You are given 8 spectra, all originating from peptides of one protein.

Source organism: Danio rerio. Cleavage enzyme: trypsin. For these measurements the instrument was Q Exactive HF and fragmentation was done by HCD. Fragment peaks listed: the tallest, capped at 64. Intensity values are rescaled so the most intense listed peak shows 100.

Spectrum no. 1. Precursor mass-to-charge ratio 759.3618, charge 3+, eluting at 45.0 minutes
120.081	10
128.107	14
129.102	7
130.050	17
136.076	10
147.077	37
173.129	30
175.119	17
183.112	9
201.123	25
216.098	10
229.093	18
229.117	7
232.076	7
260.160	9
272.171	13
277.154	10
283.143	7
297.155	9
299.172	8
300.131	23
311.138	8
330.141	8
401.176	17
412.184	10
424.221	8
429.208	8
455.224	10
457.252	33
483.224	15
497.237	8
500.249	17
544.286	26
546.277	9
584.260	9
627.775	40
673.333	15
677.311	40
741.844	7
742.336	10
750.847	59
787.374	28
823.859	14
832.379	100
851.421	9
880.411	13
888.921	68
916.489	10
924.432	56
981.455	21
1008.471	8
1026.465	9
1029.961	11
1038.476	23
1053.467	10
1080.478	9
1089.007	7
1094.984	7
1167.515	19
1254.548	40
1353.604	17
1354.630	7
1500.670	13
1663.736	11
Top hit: VTNNALYFVSNEHNESPGQR, high
Peak identities: 832.379 = y14^2+; 888.921 = y15^2+; 750.847 = y13^2+; 924.432 = y8; 627.775 = y11^2+; 677.311 = y12^2+; 1254.548 = y11; 457.252 = y4; 173.129 = a2; 787.374 = y7; 544.286 = y5; 201.123 = b2; 300.131 = int(NNA); 1038.476 = y18^2+; 981.455 = y17^2+; 1167.515 = y10; 229.093 = int(NN); 500.249 = b5; 175.119 = y1; 1353.604 = y12; 401.176 = int(TNNA); 483.224 = b5-NH3; 673.333 = y6; 823.859 = y14-NH3^2+; 880.411 = y15-NH3^2+; 1500.670 = y13; 1663.736 = y14; 1029.961 = y18-NH3^2+; 1053.467 = y9; 120.081 = immonium F; 412.184 = b4-NH3; 742.336 = y13-NH3^2+; 216.098 = int(TN); 136.076 = immonium Y; 277.154 = int(LY); 1080.478 = y19-NH3^2+; 584.260 = y10^2+; 297.155 = b3-H2O; 183.112 = b2-H2O; 299.172 = int(NAL); 424.221 = int(LYF); 429.208 = b4; 497.237 = int(YFVS); 330.141 = int(TNN); 311.138 = int(YF); 1089.007 = y19^2+; 283.143 = int(YF-CO); 741.844 = y13-H2O^2+

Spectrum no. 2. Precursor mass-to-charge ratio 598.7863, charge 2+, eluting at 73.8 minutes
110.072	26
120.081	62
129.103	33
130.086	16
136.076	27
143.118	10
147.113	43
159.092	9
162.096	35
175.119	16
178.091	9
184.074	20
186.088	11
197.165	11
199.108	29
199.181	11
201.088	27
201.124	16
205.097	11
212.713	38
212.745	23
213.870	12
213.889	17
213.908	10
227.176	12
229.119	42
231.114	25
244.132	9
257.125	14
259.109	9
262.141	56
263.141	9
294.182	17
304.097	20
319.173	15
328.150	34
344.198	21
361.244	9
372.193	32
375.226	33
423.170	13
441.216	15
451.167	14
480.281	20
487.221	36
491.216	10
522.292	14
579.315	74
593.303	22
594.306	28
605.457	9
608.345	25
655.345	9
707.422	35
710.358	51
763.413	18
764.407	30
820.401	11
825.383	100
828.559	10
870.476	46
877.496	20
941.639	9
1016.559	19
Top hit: (pyro)-QFIDMGFIDK, high
Peak identities: 825.383 = y7; 579.315 = y5; 120.081 = immonium F; 262.141 = y2; 710.358 = y6; 147.113 = y1; 487.221 = b4; 129.103 = y1-H2O; 375.226 = y3; 372.193 = b3; 231.114 = a2; 344.198 = a3; 304.097 = int(DMG); 130.086 = y1-NH3; 522.292 = y4; 451.167 = int(DMGF); 244.132 = y2-H2O; 259.109 = b2

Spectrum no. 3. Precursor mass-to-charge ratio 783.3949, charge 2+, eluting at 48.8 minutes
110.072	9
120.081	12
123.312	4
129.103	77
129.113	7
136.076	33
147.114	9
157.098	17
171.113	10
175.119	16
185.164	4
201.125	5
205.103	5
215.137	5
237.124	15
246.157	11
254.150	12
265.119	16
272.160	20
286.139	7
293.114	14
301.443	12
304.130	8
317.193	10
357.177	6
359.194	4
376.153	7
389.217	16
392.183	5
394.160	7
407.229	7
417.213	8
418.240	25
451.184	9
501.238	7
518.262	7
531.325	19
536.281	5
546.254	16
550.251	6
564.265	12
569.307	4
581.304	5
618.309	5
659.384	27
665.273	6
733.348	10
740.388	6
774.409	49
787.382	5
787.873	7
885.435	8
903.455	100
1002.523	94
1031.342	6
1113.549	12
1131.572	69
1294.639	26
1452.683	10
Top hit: LGTYEVEDQITAAR, high
Peak identities: 903.455 = y8; 1002.523 = y9; 1131.572 = y10; 774.409 = y7; 136.076 = immonium Y; 659.384 = y6; 1294.639 = y11; 418.240 = y4; 272.160 = b3; 531.325 = y5; 265.119 = int(TY); 546.254 = b5-H2O; 175.119 = y1; 237.124 = int(TY-CO); 293.114 = int(YE); 564.265 = b5; 1113.549 = y10-H2O; 254.150 = b3-H2O; 246.157 = y2; 171.113 = b2; 1452.683 = y13; 317.193 = y3; 451.184 = int(GTYE); 885.435 = y8-H2O; 417.213 = b4-H2O; 394.160 = int(TYE); 376.153 = int(TYE-H2O); 129.113 = immonium R; 357.177 = int(DQI); 392.183 = int(YEV); 215.137 = int(IT)

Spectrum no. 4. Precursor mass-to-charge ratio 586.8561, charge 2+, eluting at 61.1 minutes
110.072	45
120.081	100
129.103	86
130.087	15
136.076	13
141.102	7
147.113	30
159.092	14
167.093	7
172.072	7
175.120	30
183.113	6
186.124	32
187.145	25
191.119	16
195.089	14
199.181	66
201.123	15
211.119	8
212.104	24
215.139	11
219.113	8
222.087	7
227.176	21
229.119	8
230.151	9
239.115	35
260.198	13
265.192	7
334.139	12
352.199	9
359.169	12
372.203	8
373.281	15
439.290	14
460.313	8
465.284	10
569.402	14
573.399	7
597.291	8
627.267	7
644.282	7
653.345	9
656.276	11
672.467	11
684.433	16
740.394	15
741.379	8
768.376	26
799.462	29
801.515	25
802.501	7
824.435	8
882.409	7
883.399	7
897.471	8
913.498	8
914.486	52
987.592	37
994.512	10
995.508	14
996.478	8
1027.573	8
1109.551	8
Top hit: GKWEVISILK, high
Peak identities: 129.103 = y1-H2O; 987.592 = y8; 186.124 = b2; 147.113 = y1; 801.515 = y7; 130.087 = y1-NH3; 373.281 = y3; 159.092 = immonium W; 260.198 = y2; 672.467 = y6; 460.313 = y4; 372.203 = b3; 573.399 = y5

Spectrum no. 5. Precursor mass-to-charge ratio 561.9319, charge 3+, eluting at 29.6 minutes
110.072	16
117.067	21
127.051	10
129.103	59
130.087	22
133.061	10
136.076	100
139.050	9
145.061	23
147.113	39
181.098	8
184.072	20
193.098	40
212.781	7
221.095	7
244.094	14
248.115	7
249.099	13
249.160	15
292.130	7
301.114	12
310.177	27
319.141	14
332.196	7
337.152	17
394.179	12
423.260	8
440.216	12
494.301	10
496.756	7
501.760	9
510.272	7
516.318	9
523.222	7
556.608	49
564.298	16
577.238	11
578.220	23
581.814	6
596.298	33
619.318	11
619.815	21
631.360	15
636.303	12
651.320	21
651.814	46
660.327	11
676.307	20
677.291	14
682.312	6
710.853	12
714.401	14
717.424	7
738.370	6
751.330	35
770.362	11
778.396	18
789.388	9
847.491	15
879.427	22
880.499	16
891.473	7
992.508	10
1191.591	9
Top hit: GSGYQGDQIM(ox)HALYK, high
Peak identities: 136.076 = immonium Y; 129.103 = y1-H2O; 651.814 = y11-NH3^2+; 193.098 = int(GY-CO); 147.113 = y1; 596.298 = y10^2+; 310.177 = y2; 145.061 = b2; 130.087 = y1-NH3; 117.067 = a2; 651.320 = y11-H2O^2+; 184.072 = b3-H2O; 778.396 = y6; 564.298 = y10-CH4SO^2+; 110.072 = immonium H; 631.360 = y5; 244.094 = int(DQ); 301.114 = int(QGD); 660.327 = y11^2+; 770.362 = y13^2+; 494.301 = y4; 127.051 = b2-H2O; 501.760 = y8-NH3^2+; 1191.591 = y10; 423.260 = y3; 891.473 = y7; 221.095 = int(GY); 292.130 = int(YQ); 510.272 = y8^2+; 738.370 = y13-CH4SO^2+

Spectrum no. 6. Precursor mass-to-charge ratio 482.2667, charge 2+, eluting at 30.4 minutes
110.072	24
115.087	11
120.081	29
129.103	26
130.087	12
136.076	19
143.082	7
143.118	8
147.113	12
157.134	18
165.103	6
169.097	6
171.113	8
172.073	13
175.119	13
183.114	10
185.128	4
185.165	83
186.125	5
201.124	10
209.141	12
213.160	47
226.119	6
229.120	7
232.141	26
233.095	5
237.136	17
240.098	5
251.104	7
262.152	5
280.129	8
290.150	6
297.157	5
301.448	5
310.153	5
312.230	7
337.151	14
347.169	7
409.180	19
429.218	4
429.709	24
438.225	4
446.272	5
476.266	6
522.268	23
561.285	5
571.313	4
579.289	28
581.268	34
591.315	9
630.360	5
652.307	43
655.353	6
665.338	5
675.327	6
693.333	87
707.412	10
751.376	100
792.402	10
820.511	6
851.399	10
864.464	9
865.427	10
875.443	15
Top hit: VIVASFDGR, high
Peak identities: 751.376 = y7; 185.165 = a2; 213.160 = b2; 652.307 = y6; 581.268 = y5; 120.081 = immonium F; 232.141 = y2; 175.119 = y1; 864.464 = y8; 347.169 = y3; 312.230 = b3

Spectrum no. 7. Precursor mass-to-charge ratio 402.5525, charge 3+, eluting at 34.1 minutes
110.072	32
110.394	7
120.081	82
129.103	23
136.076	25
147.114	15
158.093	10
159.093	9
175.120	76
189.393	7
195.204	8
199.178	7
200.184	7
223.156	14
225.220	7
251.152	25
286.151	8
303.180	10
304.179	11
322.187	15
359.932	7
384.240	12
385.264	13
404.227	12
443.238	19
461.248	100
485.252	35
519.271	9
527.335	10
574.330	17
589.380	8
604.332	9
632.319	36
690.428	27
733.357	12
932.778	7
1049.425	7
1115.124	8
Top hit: HLAYFIGTQR, high
Peak identities: 461.248 = y4; 120.081 = immonium F; 175.120 = y1; 632.319 = b5; 485.252 = b4; 110.072 = immonium H; 251.152 = b2; 136.076 = immonium Y; 443.238 = y4-H2O; 574.330 = y5; 322.187 = b3; 223.156 = a2; 404.227 = y3; 304.179 = b3-H2O; 303.180 = y2; 158.093 = y1-NH3; 286.151 = y2-NH3

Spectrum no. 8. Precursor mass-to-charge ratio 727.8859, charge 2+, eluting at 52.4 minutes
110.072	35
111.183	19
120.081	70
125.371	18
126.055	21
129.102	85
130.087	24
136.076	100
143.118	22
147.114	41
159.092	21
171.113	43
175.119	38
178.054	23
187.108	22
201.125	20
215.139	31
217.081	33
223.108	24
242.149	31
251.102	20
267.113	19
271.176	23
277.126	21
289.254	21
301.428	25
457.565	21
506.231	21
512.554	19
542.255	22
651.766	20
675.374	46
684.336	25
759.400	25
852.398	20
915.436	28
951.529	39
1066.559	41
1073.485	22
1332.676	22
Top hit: VAAFDYLVSADRK, high
Peak identities: 136.076 = immonium Y; 129.102 = y1-H2O; 120.081 = immonium F; 675.374 = y6; 171.113 = b2; 1066.559 = y9; 147.114 = y1; 951.529 = y8; 242.149 = b3; 130.087 = y1-NH3; 143.118 = a2

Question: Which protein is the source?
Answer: Acta1 protein (dpp4, B5DDZ4).

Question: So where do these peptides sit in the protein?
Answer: VAAFDYLVSADRK (95-107), HLAYFIGTQR (366-375), GKWEVISILK (381-390), VTNNALYFVSNEHNESPGQR (391-410), VIVASFDGR (554-562), GSGYQGDQIMHALYK (563-577), LGTYEVEDQITAAR (579-592), QFIDMGFIDK (593-602).

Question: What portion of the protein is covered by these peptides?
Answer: Sequence coverage is 14% (101 of 742 residues).